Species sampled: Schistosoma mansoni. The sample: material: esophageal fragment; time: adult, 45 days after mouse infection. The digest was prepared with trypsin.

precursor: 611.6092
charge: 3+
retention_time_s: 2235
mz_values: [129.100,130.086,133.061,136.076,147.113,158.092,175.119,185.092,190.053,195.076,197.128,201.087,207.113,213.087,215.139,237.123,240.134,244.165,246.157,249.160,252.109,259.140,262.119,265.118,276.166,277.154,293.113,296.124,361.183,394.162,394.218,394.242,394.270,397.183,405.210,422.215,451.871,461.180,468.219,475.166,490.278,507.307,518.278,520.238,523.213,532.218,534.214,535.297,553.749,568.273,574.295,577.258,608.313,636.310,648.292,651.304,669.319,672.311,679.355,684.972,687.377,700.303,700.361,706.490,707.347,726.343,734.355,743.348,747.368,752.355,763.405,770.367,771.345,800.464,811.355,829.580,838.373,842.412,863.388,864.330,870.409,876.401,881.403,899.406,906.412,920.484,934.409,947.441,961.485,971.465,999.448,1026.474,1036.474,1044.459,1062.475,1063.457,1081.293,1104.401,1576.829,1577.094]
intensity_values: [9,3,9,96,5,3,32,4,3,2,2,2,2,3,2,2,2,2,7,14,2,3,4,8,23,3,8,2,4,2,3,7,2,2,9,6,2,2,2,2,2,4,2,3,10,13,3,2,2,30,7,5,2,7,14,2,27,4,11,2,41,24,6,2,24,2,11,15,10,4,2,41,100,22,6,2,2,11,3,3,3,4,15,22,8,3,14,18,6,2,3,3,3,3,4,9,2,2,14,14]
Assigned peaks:
  175.119 y1+ +R
  276.166 y2+ +T
  405.210 y3+ +E
  568.273 y4+ +Y
  669.319 y5+ +T
  770.367 y6+ +T
  899.406 y7+ +E
  1062.475 y8+ +Y
  651.304 y11++ +PAA
  190.053 b1+ +(+42.01)-M(+15.99)
  461.180 b3+ +DR
  532.218 b4+ +A
  700.303 b6+ +PA
  771.345 b7+ +A
  934.409 b8+ +Y
  1063.457 b9+ +E
  158.092 y1-NH3+
  259.140 y2-NH3+
  752.355 y6-H2O+
  881.403 y7-H2O+
  1044.459 y8-H2O+
  397.183 b3-CH4SO+
  468.219 b4-CH4SO+
  636.310 b6-CH4SO+
  707.347 b7-CH4SO+
  870.409 b8-CH4SO+
  999.448 b9-CH4SO+
  672.311 a6+
  743.348 a7+
  906.412 a8+
  237.123 internal-TY-CO
  240.134 internal-APA
  265.118 internal-TY
  293.113 internal-YE
  394.162 internal-YET
  136.076 immonium Y
Match: (+42.01)-M(+15.99)DRAPAAYETTYETR
Match probability: 99%
Other possibilities: nothing close
Monoisotopic mass: 1831.8047 Da
Intensity explained: 61%
Bond coverage: 12 of 14
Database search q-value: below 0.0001
Source protein: Putative marvel-containing potential lipid raft-associated protein (G4VKT0)
Position in protein: 1-15
Observed mass: 1831.806 Da
Residues the ladder does not order: D2-R3, P5-A6